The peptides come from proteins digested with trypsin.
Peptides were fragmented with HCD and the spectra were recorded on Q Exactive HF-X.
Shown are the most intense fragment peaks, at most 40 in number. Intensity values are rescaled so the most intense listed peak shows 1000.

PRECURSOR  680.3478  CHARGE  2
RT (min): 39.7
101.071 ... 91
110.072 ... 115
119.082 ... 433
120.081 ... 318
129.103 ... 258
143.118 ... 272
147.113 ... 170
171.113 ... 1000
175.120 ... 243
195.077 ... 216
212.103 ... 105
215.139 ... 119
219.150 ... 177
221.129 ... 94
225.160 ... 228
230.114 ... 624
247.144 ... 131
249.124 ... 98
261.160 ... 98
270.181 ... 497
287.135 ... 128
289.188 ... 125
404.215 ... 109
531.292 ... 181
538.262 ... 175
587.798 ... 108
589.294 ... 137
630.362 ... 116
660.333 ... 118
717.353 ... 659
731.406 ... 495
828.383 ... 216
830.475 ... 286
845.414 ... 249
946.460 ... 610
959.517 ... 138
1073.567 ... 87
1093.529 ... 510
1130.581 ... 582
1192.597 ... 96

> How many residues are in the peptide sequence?
The peptide is 12 residues long.

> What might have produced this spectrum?
TQGNEVTVNIER
Probability correct: 99%

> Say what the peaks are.
ion	m/z
y1	175.120
y4	531.292
y5	630.362
y6	731.406
y7	830.475
y8	959.517
y9	1073.567
y10	1130.581
b2	230.114
b3	287.135
b2-H2O	212.103
imm. Q	101.071

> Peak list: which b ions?
b2 and b3.

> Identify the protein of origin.
Coenzyme Q-binding protein COQ10 START domain-containing protein (Esi_0087_0008, D7G841), residues 9 to 20.

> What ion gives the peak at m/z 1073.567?
The ion at m/z 1073.567 is y9, corresponding to the last 9 residues (NEVTVNIER), charge 1+.